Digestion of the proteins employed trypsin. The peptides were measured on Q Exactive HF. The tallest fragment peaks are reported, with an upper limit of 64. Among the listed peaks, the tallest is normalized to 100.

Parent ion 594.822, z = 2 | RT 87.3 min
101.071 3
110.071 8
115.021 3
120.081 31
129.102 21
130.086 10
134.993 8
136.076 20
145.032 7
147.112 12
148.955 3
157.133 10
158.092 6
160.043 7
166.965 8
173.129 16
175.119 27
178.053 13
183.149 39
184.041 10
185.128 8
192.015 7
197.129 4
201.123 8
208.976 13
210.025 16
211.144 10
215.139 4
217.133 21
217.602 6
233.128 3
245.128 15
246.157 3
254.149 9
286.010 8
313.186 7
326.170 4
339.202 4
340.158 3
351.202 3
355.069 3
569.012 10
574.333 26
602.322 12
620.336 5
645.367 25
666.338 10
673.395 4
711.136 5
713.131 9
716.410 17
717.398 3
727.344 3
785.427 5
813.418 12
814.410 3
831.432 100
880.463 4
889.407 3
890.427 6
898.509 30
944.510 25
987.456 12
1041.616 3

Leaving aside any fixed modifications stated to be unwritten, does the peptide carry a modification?
Yes, the following: formylation on S4.

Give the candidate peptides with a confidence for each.
FPIS[Formyl]AAGAASLR
Confidence in the match: highly likely, 90%

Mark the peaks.
immonium F = 120.081 | y1-NH3+ = 158.092 | internal-SL-CO = 173.129 | y1+ = 175.119 | internal-PI-CO = 183.149 | internal-SL = 201.123 | internal-PI = 211.144 | a2+ = 217.133 | b2+ = 245.128 | internal-PIS[Formyl] = 326.170 | y6+ = 574.333 | y7+ = 645.367 | y8+ = 716.410 | y9-H2O+ = 813.418 | b9+ = 814.410 | y9+ = 831.432 | y10+ = 944.510